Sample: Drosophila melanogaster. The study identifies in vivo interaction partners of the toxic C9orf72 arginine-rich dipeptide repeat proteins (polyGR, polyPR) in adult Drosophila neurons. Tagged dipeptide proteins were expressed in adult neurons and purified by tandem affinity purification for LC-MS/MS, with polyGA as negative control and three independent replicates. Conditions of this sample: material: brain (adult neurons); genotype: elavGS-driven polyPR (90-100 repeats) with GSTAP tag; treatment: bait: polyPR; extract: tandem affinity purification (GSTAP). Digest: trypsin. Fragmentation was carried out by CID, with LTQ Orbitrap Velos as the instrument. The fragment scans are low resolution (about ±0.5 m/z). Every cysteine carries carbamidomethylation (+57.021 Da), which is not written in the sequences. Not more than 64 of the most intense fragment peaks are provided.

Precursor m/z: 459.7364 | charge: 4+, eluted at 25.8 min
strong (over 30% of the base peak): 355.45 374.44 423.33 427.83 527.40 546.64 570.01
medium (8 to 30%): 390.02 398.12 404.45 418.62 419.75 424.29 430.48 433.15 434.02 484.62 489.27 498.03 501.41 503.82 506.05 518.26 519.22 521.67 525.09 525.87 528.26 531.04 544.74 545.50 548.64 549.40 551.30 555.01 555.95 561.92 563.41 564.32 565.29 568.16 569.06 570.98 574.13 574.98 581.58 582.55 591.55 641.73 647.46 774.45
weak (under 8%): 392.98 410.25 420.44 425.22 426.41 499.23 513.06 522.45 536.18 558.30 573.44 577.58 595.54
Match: RIQEKEEEFENTRK - 99%
Formula: C77H126N24O28
Calculated mass: 1834.9173 Da
Intensity explained: 6%
Backbone bonds with an ion: 3 of 13
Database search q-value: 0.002
Stretches of unproven order: R1-Q3, E4-F9, N11-K14
Ions assigned: b3 (398.12), y4 (518.26), y4 isotope (519.22), b9++ (595.54)